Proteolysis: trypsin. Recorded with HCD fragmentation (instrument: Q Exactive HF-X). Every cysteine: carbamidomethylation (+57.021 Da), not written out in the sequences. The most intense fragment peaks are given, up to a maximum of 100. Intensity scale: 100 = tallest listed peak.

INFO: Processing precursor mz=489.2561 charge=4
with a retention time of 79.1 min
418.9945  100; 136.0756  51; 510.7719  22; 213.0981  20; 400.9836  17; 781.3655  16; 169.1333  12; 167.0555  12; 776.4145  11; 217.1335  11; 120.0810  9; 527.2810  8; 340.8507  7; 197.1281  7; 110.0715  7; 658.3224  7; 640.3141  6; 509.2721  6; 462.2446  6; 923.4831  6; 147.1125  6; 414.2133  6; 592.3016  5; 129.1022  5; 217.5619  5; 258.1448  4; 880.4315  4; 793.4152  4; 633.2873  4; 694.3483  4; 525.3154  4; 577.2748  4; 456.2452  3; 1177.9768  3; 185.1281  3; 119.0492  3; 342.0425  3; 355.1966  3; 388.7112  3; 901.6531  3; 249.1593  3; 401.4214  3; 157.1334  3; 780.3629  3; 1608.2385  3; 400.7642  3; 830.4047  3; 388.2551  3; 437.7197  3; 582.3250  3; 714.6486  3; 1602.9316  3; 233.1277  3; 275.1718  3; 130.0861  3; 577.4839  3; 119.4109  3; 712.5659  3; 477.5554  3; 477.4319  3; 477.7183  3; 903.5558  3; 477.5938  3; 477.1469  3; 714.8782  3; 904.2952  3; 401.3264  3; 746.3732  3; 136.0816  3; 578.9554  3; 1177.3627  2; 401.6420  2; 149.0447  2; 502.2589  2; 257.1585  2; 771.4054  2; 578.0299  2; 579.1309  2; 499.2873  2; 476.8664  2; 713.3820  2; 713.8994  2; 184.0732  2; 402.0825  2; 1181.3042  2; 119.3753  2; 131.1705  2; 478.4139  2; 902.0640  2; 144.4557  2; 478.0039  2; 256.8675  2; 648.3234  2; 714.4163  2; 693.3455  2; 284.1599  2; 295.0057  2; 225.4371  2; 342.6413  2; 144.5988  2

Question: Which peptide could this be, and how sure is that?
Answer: TPSVAAMIYPFGGHHIQK - 99%

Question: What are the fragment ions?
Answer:
mz,ion
110.07,imm. H
120.08,imm. F
129.10,y(1)-H2O
130.09,y(1)-NH3
136.08,imm. Y
147.11,y(1)
257.16,y(2)-H2O
258.14,a(3)
275.17,y(2)
284.16,internal PSV
340.85,y(9)³⁺
355.20,internal PSVA
388.26,y(3)
388.71,y(7)²⁺
456.25,b(5)
462.24,y(8)²⁺
499.29,a(6)
502.26,y(9)-NH3²⁺
509.27,b(6)-H2O
510.77,y(9)²⁺
525.32,y(4)
527.28,b(6)
592.30,y(10)²⁺
633.29,internal PFGGHH
640.31,b(7)-H2O
658.32,b(7)
771.41,b(8)
776.41,y(7)
923.48,y(8)

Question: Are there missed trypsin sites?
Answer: The peptide contains none.

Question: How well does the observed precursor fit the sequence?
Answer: The error is +1.1 ppm relative to the theoretical m/z of 489.2555.